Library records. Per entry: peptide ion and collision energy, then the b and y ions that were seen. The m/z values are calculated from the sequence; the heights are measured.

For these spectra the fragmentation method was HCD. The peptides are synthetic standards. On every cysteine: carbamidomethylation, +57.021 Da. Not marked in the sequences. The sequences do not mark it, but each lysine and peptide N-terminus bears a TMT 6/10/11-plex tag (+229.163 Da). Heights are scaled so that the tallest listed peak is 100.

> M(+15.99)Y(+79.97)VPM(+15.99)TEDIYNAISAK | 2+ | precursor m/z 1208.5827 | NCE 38
Mz 376.276 Int 78 y(1) | Mz 377.206 Int 25 b(1) | Mz 447.313 Int 43 y(2) | Mz 534.345 Int 100 y(3) | Mz 612.345 Int 2 y(9)(2+) | Mz 620.235 Int 30 b(2) | Mz 647.429 Int 33 y(4) | Mz 718.466 Int 25 y(5) |
Mz 719.304 Int 42 b(3) | Mz 832.509 Int 27 y(6) | Mz 963.392 Int 2 b(5) | Mz 995.572 Int 23 y(7) | Mz 1108.656 Int 19 y(8) | Mz 1223.683 Int 8 y(9) | Mz 1352.726 Int 10 y(10) | Mz 1453.774 Int 5 y(11) |
Mz 1697.862 Int 4 y(13)

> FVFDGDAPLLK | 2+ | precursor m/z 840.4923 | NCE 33
Mz 376.276 Int 58 y(1) | Mz 377.239 Int 65 b(1) | Mz 476.307 Int 50 b(2) | Mz 489.360 Int 24 y(2) | Mz 602.444 Int 3 y(3) | Mz 623.375 Int 24 b(3) | Mz 699.497 Int 61 y(4) | Mz 738.402 Int 93 b(4) |
Mz 770.534 Int 100 y(5) | Mz 795.424 Int 5 b(5) | Mz 885.561 Int 5 y(6) | Mz 910.451 Int 91 b(6) | Mz 942.582 Int 63 y(7) | Mz 981.488 Int 32 b(7) | Mz 1057.609 Int 19 y(8) | Mz 1078.541 Int 2 b(8) |
Mz 1191.625 Int 12 b(9) | Mz 1204.677 Int 30 y(9) | Mz 1303.746 Int 14 y(10) | Mz 1304.709 Int 19 b(10)

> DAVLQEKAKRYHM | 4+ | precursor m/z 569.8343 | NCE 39
Mz 150.058 Int 19 y(1) | Mz 287.117 Int 35 y(2) | Mz 345.197 Int 100 b(1) | Mz 416.234 Int 63 b(2) | Mz 450.181 Int 10 y(3) | Mz 464.616 Int 17 y(7)(3+) | Mz 550.317 Int 8 y(9)(3+) | Mz 557.685 Int 23 b(9)(3+) |
Mz 588.011 Int 12 y(10)(3+) | Mz 621.877 Int 19 b(7)(2+) | Mz 628.387 Int 25 b(4) | Mz 644.713 Int 42 y(12)(3+) | Mz 657.395 Int 48 b(8)(2+) | Mz 756.445 Int 15 b(5) | Mz 760.942 Int 15 y(8)(2+) | Mz 881.514 Int 13 y(10)(2+) |
Mz 885.488 Int 17 b(6)

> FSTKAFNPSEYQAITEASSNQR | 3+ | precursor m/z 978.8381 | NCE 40
Mz 175.119 Int 28 y(1) | Mz 303.178 Int 8 y(2) | Mz 377.239 Int 20 b(1) | Mz 417.220 Int 6 y(3) | Mz 461.792 Int 21 b(4)(2+) | Mz 464.271 Int 13 b(2) | Mz 497.310 Int 27 b(5)(2+) | Mz 504.252 Int 9 y(4) |
Mz 565.318 Int 9 b(3) | Mz 570.845 Int 31 b(6)(2+) | Mz 591.284 Int 15 y(5) | Mz 627.866 Int 100 b(7)(2+) | Mz 662.322 Int 40 y(6) | Mz 676.392 Int 14 b(8)(2+) | Mz 719.908 Int 27 b(9)(2+) | Mz 784.430 Int 50 b(10)(2+) |
Mz 791.364 Int 19 y(7) | Mz 792.368 Int 4 y(14)(2+) | Mz 865.961 Int 20 b(11)(2+) | Mz 892.412 Int 55 y(8) | Mz 922.576 Int 12 b(4) | Mz 929.991 Int 21 b(12)(2+) | Mz 965.509 Int 7 b(13)(2+) | Mz 993.613 Int 16 b(5) |
Mz 1005.496 Int 34 y(9) | Mz 1072.575 Int 3 b(15)(2+) | Mz 1076.533 Int 46 y(10) | Mz 1140.682 Int 11 b(6) | Mz 1204.592 Int 22 y(11) | Mz 1254.725 Int 28 b(7) | Mz 1367.655 Int 20 y(12) | Mz 1496.698 Int 7 y(13) |
Mz 1583.730 Int 5 y(14) | Mz 1680.782 Int 12 y(15) | Mz 1794.825 Int 2 y(16)

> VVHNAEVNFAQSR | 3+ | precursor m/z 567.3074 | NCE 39
Mz 175.119 Int 8 y(1) | Mz 262.151 Int 4 y(2) | Mz 283.187 Int 51 b(3)(2+) | Mz 329.239 Int 20 b(1) | Mz 340.208 Int 100 b(4)(2+) | Mz 375.727 Int 46 b(5)(2+) | Mz 390.210 Int 6 y(3) | Mz 428.307 Int 62 b(2) |
Mz 440.248 Int 27 b(6)(2+) | Mz 461.247 Int 16 y(4) | Mz 489.782 Int 3 b(7)(2+) | Mz 546.804 Int 3 b(8)(2+) | Mz 565.366 Int 27 b(3) | Mz 608.315 Int 15 y(5) | Mz 679.409 Int 4 b(4) | Mz 722.358 Int 31 y(6) |
Mz 750.446 Int 2 b(5) | Mz 821.426 Int 20 y(7) | Mz 879.489 Int 2 b(6) | Mz 950.469 Int 12 y(8) | Mz 1021.506 Int 7 y(9) | Mz 1135.549 Int 3 y(10)

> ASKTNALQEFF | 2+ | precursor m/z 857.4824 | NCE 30
Mz 166.086 Int 4 y(1) | Mz 301.207 Int 3 b(1) | Mz 313.155 Int 5 y(2) | Mz 388.239 Int 1 b(2) | Mz 480.798 Int 6 b(5)(2+) | Mz 516.316 Int 16 b(6)(2+) | Mz 570.256 Int 1 y(4) | Mz 572.858 Int 27 b(7)(2+) |
Mz 636.887 Int 52 b(8)(2+) | Mz 701.409 Int 100 b(9)(2+) | Mz 745.497 Int 2 b(3) | Mz 774.943 Int 42 b(10)(2+) | Mz 846.545 Int 1 b(4) | Mz 960.588 Int 2 b(5) | Mz 1031.625 Int 4 b(6) | Mz 1144.709 Int 6 b(7) |
Mz 1272.768 Int 2 b(8) | Mz 1401.810 Int 1 b(9)

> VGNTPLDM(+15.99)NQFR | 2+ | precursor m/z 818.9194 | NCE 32
Mz 175.119 Int 33 y(1) | Mz 322.187 Int 7 y(2) | Mz 329.239 Int 61 b(1) | Mz 386.260 Int 19 b(2) | Mz 450.246 Int 6 y(3) | Mz 500.303 Int 36 b(3) | Mz 564.289 Int 12 y(4) | Mz 601.351 Int 72 b(4) |
Mz 711.324 Int 31 y(5) | Mz 826.351 Int 2 y(6) | Mz 926.514 Int 100 b(7) | Mz 1036.488 Int 14 y(8) | Mz 1073.550 Int 14 b(8) | Mz 1137.536 Int 2 y(9) | Mz 1187.593 Int 11 b(9) | Mz 1308.600 Int 12 y(11) |
Mz 1462.720 Int 4 b(11)

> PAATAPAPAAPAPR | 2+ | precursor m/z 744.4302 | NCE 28
Mz 175.119 Int 10 y(1) | Mz 272.172 Int 14 y(2) | Mz 398.260 Int 52 b(2) | Mz 424.243 Int 15 y(9)(2+) | Mz 440.262 Int 22 y(4) | Mz 469.297 Int 63 b(3) | Mz 511.299 Int 9 y(5) | Mz 570.345 Int 56 b(4) |
Mz 641.382 Int 100 b(5) | Mz 679.389 Int 10 y(7) | Mz 809.472 Int 28 b(7) | Mz 847.478 Int 72 y(9) | Mz 918.516 Int 21 y(10) | Mz 1019.563 Int 24 y(11) | Mz 1048.599 Int 13 b(10) | Mz 1090.600 Int 10 y(12) |
Mz 1216.689 Int 7 b(12)

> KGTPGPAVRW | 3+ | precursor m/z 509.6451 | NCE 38
Mz 205.097 Int 11 y(1) | Mz 294.218 Int 17 b(1)(2+) | Mz 314.682 Int 8 y(5)(2+) | Mz 322.728 Int 25 b(2)(2+) | Mz 361.198 Int 5 y(2) | Mz 373.252 Int 100 b(3)(2+) | Mz 391.719 Int 8 y(7)(2+) | Mz 450.289 Int 90 b(5)(2+) |
Mz 460.267 Int 3 y(3) | Mz 498.816 Int 9 b(6)(2+) | Mz 531.304 Int 3 y(4) | Mz 534.334 Int 80 b(7)(2+) | Mz 583.869 Int 21 b(8)(2+) | Mz 587.428 Int 2 b(1) | Mz 628.357 Int 10 y(5) | Mz 644.450 Int 2 b(2) |
Mz 745.497 Int 5 b(3) | Mz 782.431 Int 36 y(7) | Mz 883.478 Int 1 y(8) | Mz 899.571 Int 2 b(5) | Mz 940.500 Int 8 y(9)